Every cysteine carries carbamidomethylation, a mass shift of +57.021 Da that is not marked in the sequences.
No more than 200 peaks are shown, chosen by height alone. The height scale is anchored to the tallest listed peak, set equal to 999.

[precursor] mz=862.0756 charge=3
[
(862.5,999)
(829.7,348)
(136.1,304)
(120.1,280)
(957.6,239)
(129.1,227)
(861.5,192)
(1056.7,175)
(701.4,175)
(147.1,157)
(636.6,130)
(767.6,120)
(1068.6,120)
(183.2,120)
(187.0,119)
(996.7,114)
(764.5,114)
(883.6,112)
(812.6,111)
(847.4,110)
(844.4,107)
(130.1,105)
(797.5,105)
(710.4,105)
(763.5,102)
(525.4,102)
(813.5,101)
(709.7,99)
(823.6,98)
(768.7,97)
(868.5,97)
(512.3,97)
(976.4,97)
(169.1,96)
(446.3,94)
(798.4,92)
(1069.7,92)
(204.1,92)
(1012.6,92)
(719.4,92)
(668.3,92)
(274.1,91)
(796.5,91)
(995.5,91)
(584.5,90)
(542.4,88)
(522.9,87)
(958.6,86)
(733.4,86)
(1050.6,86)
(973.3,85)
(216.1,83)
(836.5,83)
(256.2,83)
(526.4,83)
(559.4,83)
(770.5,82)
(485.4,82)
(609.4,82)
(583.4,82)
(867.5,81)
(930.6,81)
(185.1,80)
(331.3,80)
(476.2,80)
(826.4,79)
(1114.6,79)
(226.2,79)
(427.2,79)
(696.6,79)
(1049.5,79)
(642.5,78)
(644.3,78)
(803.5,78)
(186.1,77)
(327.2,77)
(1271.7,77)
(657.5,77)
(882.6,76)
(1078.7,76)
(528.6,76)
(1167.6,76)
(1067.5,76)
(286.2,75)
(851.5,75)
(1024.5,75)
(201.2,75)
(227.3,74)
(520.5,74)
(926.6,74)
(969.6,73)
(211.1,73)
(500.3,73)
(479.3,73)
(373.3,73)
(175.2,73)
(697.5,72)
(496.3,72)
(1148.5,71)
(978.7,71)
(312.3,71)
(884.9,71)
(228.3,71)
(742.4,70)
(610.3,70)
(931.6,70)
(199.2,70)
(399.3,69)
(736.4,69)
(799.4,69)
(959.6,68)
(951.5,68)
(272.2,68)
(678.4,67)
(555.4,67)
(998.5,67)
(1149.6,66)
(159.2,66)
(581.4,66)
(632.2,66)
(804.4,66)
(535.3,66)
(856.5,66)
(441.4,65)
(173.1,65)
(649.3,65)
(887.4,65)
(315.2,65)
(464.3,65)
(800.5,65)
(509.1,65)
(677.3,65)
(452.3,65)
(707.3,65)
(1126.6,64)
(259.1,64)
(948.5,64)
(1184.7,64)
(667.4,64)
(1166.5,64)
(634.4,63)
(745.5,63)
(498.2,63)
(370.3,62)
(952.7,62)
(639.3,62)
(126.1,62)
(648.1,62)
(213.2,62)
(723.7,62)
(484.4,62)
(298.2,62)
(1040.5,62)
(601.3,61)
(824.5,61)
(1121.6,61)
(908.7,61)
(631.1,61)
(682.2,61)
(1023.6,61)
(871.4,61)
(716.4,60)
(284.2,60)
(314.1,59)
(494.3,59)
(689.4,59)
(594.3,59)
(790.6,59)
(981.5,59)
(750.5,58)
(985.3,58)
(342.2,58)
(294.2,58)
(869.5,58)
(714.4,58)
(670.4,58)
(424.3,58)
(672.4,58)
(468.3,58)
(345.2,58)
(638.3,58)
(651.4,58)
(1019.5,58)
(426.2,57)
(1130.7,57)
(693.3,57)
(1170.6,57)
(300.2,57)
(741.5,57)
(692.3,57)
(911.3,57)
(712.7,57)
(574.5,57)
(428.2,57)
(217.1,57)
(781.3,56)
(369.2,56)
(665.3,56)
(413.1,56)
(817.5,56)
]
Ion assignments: 829.7 parent-H3PO4+++, 120.1 Imm-F, 957.6 y(8), 129.1 y(1)-H2O, 1056.7 y(9), 147.1 y(1), 636.6 y(11)++, 767.6 b(8)-H3PO4, 1068.6 b(11)-H3PO4, 847.4 b(8)-H2O, 797.5 y(7), 446.3 y(4), 1069.7 b(11)-H3PO4 13C, 542.4 b(5) or y(5)-NH3, 958.6 y(8) 13C, 559.4 y(5), 331.3 y(3), 696.6 y(6), 1271.7 y(11), 657.5 b(12)++, 1067.5 b(10), 1184.7 y(10), 1166.5 b(11), 342.2 b(3)
Proposed sequence: KVNAEGS(ph)VDSVFSQVCTHLDALK
Confidence in the match: 65%
Also possible: KVNAEGSVDS(ph)VFSQVCTHLDALK (35%)
Source protein: Adenylate kinase isoenzyme 1 (AK1, P00568); Neutral mass: 2583.205 Da

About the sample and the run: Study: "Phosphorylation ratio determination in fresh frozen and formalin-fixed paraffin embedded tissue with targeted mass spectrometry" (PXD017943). The sample was sourced from Homo sapiens. Sample conditions: material: fresh frozen brain tissue; clinical group: normal brain. Instrument | Orbitrap Fusion Lumos. Fragment masses are of low resolution, good to about 0.5 m/z.